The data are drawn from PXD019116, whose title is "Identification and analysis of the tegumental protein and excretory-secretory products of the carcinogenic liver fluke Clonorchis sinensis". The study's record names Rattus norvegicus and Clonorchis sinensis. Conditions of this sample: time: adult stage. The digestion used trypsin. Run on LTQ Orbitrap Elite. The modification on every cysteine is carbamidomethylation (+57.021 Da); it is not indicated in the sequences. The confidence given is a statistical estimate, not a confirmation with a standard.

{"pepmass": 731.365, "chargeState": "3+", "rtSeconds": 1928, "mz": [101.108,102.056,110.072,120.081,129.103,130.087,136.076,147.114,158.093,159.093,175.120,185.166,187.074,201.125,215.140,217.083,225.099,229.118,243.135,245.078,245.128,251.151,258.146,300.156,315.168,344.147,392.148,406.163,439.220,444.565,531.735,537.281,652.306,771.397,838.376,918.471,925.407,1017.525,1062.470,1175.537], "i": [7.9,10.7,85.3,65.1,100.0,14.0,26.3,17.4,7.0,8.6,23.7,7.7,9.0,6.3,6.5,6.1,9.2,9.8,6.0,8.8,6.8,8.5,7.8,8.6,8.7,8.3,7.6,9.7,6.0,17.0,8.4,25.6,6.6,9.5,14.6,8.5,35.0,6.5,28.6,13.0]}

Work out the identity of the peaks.
- 101.108: a1
- 102.056: Imm-E
- 110.072: Imm-H
- 120.081: Imm-F
- 158.093: y1-NH3
- 175.120: y1
- 187.074: internal GE
- 201.125: internal VE-CO
- 215.140: internal EL-CO
- 217.083: internal ED-CO
- 225.099: internal HS
- 229.118: internal VE
- 243.135: internal EL
- 245.078: internal ED
- 245.128: y2-NH3
- 251.151: internal IH
- 300.156: internal GEL
- 315.168: b3
- 344.147: internal VED
- 392.148: internal EDF
- 531.735: y10++
- 537.281: y5
- 652.306: y6
- 771.397: b7
- 838.376: y8
- 918.471: b8
- 925.407: y9
- 1017.525: b9
- 1062.470: y10
- 1175.537: y11

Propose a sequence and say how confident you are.
KGELVEDFVIHSGEDAFGSR (99%)

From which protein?
L-2-hydroxyglutarate dehydrogenase, mitochondrial (CLF_102743, H2KTE8, Clonorchis sinensis), residues 440 to 459.